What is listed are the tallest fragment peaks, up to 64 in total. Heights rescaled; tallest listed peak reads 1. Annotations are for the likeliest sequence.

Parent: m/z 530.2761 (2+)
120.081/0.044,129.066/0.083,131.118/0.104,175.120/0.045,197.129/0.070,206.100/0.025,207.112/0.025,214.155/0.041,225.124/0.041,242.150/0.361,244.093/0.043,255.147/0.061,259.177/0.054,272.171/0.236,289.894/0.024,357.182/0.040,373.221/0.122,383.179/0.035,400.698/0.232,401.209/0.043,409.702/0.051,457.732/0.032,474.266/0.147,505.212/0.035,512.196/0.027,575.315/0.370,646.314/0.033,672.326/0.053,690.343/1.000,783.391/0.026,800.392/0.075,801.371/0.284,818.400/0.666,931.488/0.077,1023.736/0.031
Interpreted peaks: y1 +R 175.120 | y2 +P 272.171 | y3 +T 373.221 | y4 +T 474.266 | y5 +T 575.315 | y6 +D 690.343 | y7 +Q 818.400 | y7^2+ 409.702 | y8 +L 931.488 | b2 +GA 129.066 | b3 +L 242.150 | y2-NH3 255.147 | y6-H2O 672.326 | y7-H2O 800.392 | y7-NH3 801.371 | y7-H2O^2+ 400.698 | y8-NH3^2+ 457.732 | a3 214.155 | QD internal 244.093
Suggested sequence: GALQDTTTPR (99%)
Modified residues: none
Monoisotopic mass: 1058.5356 Da
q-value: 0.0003
Organism: Ramazzottius varieornatus
Observed mass: 1058.538 Da
Order not shown by the fragments: G1-A2

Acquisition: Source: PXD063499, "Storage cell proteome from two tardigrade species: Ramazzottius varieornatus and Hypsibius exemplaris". Species in the dataset: Ramazzottius varieornatus and Hypsibius exemplaris. For digestion, trypsin was used. Data were collected with HCD fragmentation on Orbitrap Exploris 480.